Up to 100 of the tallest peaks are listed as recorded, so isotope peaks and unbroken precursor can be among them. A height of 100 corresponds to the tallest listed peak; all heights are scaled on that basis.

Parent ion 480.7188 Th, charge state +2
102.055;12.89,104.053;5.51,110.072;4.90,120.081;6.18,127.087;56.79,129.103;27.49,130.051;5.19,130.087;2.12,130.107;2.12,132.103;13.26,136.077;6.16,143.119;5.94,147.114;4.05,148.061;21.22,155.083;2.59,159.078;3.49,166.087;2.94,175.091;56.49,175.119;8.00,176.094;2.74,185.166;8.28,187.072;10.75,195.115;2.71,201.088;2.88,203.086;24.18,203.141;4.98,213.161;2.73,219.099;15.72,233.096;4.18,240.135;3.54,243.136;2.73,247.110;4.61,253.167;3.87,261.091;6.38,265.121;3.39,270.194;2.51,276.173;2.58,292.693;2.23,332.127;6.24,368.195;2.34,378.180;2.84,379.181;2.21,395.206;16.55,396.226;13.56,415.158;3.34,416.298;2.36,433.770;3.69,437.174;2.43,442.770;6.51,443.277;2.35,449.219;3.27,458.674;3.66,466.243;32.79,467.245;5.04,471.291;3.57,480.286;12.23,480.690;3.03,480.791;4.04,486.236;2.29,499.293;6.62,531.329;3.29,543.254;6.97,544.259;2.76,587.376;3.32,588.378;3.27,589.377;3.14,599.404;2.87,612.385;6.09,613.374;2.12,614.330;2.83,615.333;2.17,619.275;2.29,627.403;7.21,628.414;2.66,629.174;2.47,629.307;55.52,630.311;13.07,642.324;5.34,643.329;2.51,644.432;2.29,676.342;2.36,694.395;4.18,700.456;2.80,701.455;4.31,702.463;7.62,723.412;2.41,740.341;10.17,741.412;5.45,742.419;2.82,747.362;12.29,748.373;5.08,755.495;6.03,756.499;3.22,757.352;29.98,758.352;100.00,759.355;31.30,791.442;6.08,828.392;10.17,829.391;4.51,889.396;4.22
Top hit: AMEYAGYR
Confidence: 0.99
Runners-up: none
Calculated monoisotopic mass: 959.4171 Da
Precursor error: +6.2 ppm
Bonds covered: 6 of 7
Neutral mass: 959.423 Da
Residues the ladder does not order: G6-Y7
Interpreted peaks:
mz,ion
102.055,imm E
104.053,imm M
136.077,imm Y
175.091,a2
175.119,y1
176.094,a2 isotope
203.086,b2
233.096,int ME-CO
261.091,int ME
332.127,b3
378.180,y3-NH3
395.206,y3
449.219,y4-NH3
466.243,y4
467.245,y4 isotope
629.307,y5
630.311,y5 isotope
740.341,y6-H2O
758.352,y6
759.355,y6 isotope
889.396,y7

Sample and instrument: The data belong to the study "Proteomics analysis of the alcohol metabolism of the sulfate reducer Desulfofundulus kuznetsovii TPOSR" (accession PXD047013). The biological source of the sample is Desulfofundulus sp. TPOSR. Digestion enzyme: trypsin. Mass spectrometer Orbitrap Exploris 480, fragmentation HCD.